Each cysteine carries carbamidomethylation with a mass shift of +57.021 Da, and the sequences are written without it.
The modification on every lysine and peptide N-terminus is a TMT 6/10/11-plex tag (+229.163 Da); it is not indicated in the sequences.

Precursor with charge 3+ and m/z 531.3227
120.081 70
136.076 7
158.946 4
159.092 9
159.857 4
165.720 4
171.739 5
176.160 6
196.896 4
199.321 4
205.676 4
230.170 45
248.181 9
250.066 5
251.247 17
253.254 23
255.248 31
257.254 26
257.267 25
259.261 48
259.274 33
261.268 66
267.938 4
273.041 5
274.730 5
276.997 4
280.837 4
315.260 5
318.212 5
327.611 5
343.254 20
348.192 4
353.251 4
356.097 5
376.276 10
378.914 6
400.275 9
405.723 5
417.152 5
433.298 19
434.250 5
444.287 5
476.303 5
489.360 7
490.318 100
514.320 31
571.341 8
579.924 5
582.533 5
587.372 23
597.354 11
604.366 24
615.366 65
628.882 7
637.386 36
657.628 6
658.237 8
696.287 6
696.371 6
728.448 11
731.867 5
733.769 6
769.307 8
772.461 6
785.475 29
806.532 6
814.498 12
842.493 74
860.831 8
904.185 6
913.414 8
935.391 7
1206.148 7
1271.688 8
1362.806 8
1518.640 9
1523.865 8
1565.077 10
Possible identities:
#1 LGNTLGGLFGGK	99%
Modified residues: only the fixed ones; Chemical formula: C67[13C]8H124N16[15N]2O19; Theoretical neutral mass: 1590.9499 Da; Mass error: -2.3 ppm; Matched intensity: 49%; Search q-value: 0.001; Measured neutral mass: 1590.946 Da; Residues whose order the peaks leave open: none
Labelled peaks: 490.318: y3, 842.493: b7, 120.081: imm F, 615.366: b4, 230.170: tag ion, 637.386: y4, 514.320: b3, 785.475: b6, 587.372: a4, 343.254: b1, 433.298: y2, 814.498: a7, 728.448: b5, 597.354: b4-H2O, 376.276: y1, 400.275: b2, 315.260: a1

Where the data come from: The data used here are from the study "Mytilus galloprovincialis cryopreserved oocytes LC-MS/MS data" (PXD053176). Material from Mytilus galloprovincialis was analysed. Recorded for this sample: material: oocytes; multiplexed conditions: seawater control, DMSO 1.5 M, ethylene glycol 1.5 M, each cryoprotectant with flash freezing or monitored slow freezing; fraction: 8. The sample was digested using trypsin. Which instrument? LTQ Orbitrap Elite.